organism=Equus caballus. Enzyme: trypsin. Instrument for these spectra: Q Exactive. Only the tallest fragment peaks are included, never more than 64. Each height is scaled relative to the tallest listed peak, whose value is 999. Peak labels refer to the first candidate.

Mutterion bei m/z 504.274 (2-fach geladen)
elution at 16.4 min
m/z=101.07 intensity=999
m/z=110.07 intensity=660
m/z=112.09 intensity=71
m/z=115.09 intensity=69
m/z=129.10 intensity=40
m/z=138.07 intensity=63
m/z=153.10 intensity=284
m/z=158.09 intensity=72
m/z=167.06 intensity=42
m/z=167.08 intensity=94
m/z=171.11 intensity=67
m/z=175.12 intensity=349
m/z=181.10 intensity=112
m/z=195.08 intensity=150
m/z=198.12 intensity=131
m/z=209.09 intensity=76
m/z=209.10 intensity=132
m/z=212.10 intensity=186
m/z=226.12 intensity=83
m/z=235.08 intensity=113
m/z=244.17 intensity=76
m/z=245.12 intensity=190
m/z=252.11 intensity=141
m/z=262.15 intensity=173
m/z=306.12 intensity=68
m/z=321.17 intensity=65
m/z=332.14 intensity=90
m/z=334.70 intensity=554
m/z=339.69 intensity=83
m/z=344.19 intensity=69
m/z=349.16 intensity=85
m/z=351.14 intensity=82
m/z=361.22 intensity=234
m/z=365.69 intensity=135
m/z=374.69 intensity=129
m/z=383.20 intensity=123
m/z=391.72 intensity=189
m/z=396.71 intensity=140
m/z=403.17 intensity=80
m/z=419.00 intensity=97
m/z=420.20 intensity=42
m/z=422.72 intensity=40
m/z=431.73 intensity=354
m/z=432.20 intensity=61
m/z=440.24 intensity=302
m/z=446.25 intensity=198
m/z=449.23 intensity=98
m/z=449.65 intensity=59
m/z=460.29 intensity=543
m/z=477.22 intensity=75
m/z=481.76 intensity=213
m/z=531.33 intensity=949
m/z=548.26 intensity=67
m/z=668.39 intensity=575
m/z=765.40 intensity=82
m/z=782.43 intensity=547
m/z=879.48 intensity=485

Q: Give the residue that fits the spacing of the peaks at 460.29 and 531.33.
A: The spacing comes out at 71.04. That corresponds to alanine (A), residue mass 71.04.

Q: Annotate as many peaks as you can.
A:
| m/z | ion |
|---|---|
| 175.12 | y1 |
| 262.15 | y2 |
| 361.22 | y3 |
| 460.29 | y4 |
| 531.33 | y5 |
| 668.39 | y6 |
| 334.70 | y6(2+) |
| 782.43 | y7 |
| 391.72 | y7(2+) |
| 879.48 | y8 |
| 440.24 | y8(2+) |
| 226.12 | b2 |
| 477.22 | b4 |
| 548.26 | b5 |
| 158.09 | y1-NH3 |
| 245.12 | y2-NH3 |
| 344.19 | y3-NH3 |
| 765.40 | y7-NH3 |
| 383.20 | y7-NH3(2+) |
| 431.73 | y8-NH3(2+) |
| 101.07 | a1 |
| 198.12 | a2 |
| 449.23 | a4 |
| 171.11 | int(AV) |
| 209.10 | int(HA) |
| 212.10 | int(PN) |
| 252.11 | int(NH) |
| 349.16 | int(PNH) |
| 420.20 | int(PNHA) |
| 110.07 | Imm-H |
| 112.09 | Imm-R-NH3 |

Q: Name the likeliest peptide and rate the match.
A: (+57.02)-APNHAVVSR - 0.90